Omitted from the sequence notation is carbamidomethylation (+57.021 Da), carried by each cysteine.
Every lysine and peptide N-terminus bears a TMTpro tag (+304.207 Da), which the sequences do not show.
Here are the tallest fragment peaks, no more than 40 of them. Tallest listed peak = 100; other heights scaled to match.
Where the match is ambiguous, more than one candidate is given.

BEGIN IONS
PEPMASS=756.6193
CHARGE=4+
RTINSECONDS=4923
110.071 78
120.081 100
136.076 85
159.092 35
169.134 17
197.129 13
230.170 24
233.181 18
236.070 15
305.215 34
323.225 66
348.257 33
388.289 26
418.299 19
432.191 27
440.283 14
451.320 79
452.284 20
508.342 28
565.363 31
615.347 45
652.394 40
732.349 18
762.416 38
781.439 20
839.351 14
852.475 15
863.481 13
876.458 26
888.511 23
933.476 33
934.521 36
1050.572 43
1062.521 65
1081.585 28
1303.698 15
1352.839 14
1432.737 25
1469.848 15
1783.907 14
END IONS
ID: FYFNGEYAGFDETQPTAESGGK [0.99]
Modified residues: only the fixed ones | Chemical formula: C125[13C]14H197N27[15N]4O44 | Bond coverage: 13 of 21 | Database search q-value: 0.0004 | Protein: Phosphoserine phosphatase (Psph, Q5M819) | Protein positions: 137-158 | Taxon: Rattus norvegicus | Precursor neutral mass: 3022.448 Da
Ion assignments: 120.081 -> imm(F), 136.076 -> imm(Y), 305.215 -> tag ion, 451.320 -> y1, 452.284 -> b1, 508.342 -> y2, 565.363 -> y3, 615.347 -> b2, 652.394 -> y4, 762.416 -> b3, 781.439 -> y5, 852.475 -> y6, 876.458 -> b4, 933.476 -> b5, 1050.572 -> y8, 1062.521 -> b6

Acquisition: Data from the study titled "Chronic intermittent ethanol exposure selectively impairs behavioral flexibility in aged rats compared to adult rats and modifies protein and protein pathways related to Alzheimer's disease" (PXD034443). The origin of the sample is Rattus norvegicus. Sample conditions: material: hippocampus; time: aged (70 weeks old at start); tmt mix: ethanol gavage and water gavage rats; fraction: 24. The protease used was trypsin. Acquired on Q Exactive HF.